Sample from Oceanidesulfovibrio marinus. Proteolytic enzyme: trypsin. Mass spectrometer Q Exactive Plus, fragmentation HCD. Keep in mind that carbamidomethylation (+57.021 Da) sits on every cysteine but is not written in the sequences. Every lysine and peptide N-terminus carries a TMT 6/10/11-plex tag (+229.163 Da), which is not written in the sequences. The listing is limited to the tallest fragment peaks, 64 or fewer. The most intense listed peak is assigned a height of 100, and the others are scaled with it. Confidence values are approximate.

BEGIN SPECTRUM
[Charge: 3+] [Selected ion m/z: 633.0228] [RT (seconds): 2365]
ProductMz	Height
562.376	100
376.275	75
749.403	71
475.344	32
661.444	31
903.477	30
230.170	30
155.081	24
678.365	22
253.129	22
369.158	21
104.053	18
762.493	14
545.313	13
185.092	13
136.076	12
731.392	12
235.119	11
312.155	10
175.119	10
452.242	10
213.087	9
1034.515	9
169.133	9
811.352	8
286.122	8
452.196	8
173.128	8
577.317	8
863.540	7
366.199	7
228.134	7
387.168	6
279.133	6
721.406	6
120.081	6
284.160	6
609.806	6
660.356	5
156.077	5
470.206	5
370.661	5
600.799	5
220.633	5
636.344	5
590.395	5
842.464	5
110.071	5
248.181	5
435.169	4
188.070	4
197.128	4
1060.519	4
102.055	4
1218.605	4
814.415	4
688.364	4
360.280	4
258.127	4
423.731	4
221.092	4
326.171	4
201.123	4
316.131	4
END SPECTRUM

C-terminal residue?
Lysine, i.e. K.

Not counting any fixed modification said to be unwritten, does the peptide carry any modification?
No, none to report.

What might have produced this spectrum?
FAETAPGMTTVSVK (99%)

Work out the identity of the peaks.
102.055 (immonium E) | 104.053 (immonium M) | 120.081 (immonium F) | 155.081 (PG internal) | 173.128 (TV-CO internal) | 201.123 (TV internal) | 230.170 (cleaved tag) | 286.122 (PGM internal) | 376.275 (y(1)) | 387.168 (PGMT internal) | 475.344 (y(2)) | 562.376 (y(3)) | 577.317 (b(3)) | 660.356 (b(4)-H2O) | 661.444 (y(4)) | 678.365 (b(4)) | 721.406 (a(5)) | 731.392 (b(5)-H2O) | 749.403 (b(5)) | 762.493 (y(5)) | 863.540 (y(6)) | 903.477 (b(7)) | 1034.515 (b(8)) | 1218.605 (b(10)-H2O)

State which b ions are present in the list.
b3, b4, b5, b7 and b8.